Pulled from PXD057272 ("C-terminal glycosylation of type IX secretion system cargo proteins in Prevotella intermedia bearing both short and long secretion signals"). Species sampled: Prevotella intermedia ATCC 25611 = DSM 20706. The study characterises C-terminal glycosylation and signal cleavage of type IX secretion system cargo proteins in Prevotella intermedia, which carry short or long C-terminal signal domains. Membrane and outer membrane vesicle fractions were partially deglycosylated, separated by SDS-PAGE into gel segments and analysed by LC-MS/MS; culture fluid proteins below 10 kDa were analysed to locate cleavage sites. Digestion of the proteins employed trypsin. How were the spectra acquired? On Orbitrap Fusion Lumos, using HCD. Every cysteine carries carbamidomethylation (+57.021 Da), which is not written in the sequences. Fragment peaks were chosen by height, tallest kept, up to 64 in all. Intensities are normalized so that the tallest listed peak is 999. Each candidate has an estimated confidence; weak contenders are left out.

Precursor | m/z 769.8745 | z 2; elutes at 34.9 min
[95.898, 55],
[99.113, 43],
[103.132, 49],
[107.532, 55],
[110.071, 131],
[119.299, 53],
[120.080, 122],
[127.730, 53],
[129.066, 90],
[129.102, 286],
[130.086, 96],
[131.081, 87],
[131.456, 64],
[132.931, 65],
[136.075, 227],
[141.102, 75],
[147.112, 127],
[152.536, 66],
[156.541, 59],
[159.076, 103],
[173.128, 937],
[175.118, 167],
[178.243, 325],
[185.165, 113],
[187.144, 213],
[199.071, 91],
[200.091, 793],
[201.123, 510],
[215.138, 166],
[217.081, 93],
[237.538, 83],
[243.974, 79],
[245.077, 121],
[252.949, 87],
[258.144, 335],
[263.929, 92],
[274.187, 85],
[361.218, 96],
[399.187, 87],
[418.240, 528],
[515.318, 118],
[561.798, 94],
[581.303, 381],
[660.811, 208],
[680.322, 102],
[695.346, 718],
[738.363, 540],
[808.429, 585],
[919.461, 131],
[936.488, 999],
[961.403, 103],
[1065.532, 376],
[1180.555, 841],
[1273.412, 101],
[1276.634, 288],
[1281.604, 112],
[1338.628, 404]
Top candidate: SLGTN(deam)EQLNYGSVR
Estimated probability: 99%
Modified residues: deamidation on N5
Calculated mass: 1537.7373 Da
Error: -1.8 ppm
Explained intensity: 63%
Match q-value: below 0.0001
Precursor neutral mass: 1537.734 Da
Explained peaks: internal GT-28 (131.081); imm. Y (136.075); internal GT (159.076); a2 (173.128); y1 (175.118); internal TN(deam)-18 (199.071); b2 (201.123); internal TN(deam) (217.081); internal N(deam)E (245.077); b3 (258.144); y2 (274.187); y3 (361.218); y4 (418.240); y5 (581.303); y12-18^2 (660.811); y6 (695.346); y7 (808.429); y8-17 (919.461); y8 (936.488); y9 (1065.532); y10 (1180.555); y11 (1281.604); y12 (1338.628)